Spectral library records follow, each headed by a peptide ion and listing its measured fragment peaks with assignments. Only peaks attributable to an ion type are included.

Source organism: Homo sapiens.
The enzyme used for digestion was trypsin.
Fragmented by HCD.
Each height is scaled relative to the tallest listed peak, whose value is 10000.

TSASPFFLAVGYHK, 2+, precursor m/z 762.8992
110.072,3894(immonium H) 120.082,4536(immonium F) 129.103,2441(y1-H2O) 130.087,1553(y1-NH3) 136.076,2874(immonium Y) 143.119,1265(int(AV-CO)) 147.113,2773(y1) 157.098,747(int(VG)) 159.077,1937(int(SA)) 161.093,2216(a2)
171.077,3713(b2-H2O) 171.114,904(int(AV)) 185.093,921(int(SP)) 189.088,4058(b2) 217.135,2435(int(PF-CO)) 228.135,674(int(AVG)) 242.115,5547(b3-H2O) 245.130,2600(int(PF)) 260.125,2485(b3) 266.162,888(y2-H2O)
284.173,2507(y2) 329.147,1971(b4-H2O) 332.162,638(int(SPF)) 347.158,1868(b4) 392.199,1598(int(PFF)) 447.236,782(y3) 504.259,3450(y4) 576.325,726(int(PFFLA)) 589.825,3997(y10^2+) 603.328,2234(y5)
633.344,1155(y11^2+) 674.366,3848(y6) 787.450,3435(y7) 934.519,4568(y8) 1081.589,2128(y9) 1178.642,10000(y10) 1265.673,1846(y11) 1336.713,862(y12)
Confidence in the match: very high